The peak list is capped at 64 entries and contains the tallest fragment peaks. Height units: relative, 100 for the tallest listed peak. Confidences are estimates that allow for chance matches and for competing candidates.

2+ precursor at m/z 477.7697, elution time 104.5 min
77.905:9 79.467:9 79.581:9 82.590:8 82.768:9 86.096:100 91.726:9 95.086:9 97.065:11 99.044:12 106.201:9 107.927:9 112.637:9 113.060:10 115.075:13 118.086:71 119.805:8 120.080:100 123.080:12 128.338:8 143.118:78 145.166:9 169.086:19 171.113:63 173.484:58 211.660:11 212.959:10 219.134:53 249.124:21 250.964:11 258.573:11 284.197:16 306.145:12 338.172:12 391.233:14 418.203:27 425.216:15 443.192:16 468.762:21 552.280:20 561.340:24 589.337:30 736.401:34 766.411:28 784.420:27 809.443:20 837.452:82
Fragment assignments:
86.096 L/I immonium
118.086 y1
120.080 F immonium
143.118 a2
171.113 b2
219.134 y2
249.124 int. FT
284.197 b3
306.145 int. TGF
468.762 parent-H2O^2
552.280 y5-H2O
561.340 a6
589.337 b6
736.401 b7
766.411 y7-H2O
784.420 y7
837.452 b8
Call: AVITGFFTV
Probability correct: 95%
Other possibilities: none found
Modifications: none
Formula: C47H71N9O12
Intensity explained: 66%
Backbone bonds with an ion: 5 of 8
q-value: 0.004
Protein: Wolframin (WFS1, O76024)
Position in protein: 433-441

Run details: Origin (species): Homo sapiens. The peptides were measured without protease digestion. The instrument used was Orbitrap Fusion.